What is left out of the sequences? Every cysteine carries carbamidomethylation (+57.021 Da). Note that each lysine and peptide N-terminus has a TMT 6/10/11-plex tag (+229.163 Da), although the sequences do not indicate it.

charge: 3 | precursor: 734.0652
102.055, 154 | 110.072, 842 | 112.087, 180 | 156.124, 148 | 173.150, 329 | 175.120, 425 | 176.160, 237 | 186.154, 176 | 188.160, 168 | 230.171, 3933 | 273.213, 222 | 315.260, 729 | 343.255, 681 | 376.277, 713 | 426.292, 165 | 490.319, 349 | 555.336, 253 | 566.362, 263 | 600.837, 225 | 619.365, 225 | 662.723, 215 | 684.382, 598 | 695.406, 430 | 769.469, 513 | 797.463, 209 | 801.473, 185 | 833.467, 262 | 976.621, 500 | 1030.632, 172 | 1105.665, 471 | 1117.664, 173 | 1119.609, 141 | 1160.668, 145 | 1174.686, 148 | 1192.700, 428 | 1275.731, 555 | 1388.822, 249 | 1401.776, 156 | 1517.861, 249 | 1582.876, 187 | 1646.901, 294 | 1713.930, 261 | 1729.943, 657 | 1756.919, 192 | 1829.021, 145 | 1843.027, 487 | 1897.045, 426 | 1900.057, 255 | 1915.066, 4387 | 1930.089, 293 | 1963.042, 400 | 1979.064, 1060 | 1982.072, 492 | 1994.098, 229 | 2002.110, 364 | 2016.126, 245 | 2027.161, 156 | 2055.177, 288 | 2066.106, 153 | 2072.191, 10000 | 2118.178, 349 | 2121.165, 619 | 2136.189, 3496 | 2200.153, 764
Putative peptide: LM(+15.99)EEIM(+15.99)SEKENK
Confidence in the match: strong, 90%
Precursor mass error: +0.1 ppm
Intensity explained: 26%
Backbone bonds with an ion: 7 of 11
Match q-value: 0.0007
Source protein: Probable ATP-dependent RNA helicase DDX5 (DDX5, P17844)
Protein positions: 332-343
Neutral mass: 2199.174 Da
Matched peaks:
  102.055 immonium E
  230.171 cleaved tag
  315.260 a(1)
  343.255 b(1)
  376.277 y(1)
  426.292 b(2)-64
  490.319 y(2)
  555.336 b(3)-64
  619.365 y(3)
  684.382 b(4)-64
  797.463 b(5)-64
  976.621 y(4)
  1105.665 y(5)
  1174.686 y(6)-18
  1192.700 y(6)
  1275.731 y(7)-64
  1388.822 y(8)-64
  1517.861 y(9)-64
  1646.901 y(10)-64

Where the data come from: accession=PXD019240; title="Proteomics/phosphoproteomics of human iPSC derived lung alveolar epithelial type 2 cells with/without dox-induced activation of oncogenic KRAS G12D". The sample material stems from Homo sapiens. Sample conditions: strain: iPSC line with NKX2-1 GFP and SFTPC tdTomato reporters; material: iPSC-derived alveolar epithelial type 2 cells; genotype: doxycycline-inducible KRAS G12D in AAVS1; extract: whole proteome; tmt mix: doxycycline vs vehicle. The proteins underwent trypsin digestion. Data acquired on Q Exactive HF-X. Fragments with a clear isotope pattern were recalculated as singly charged ions.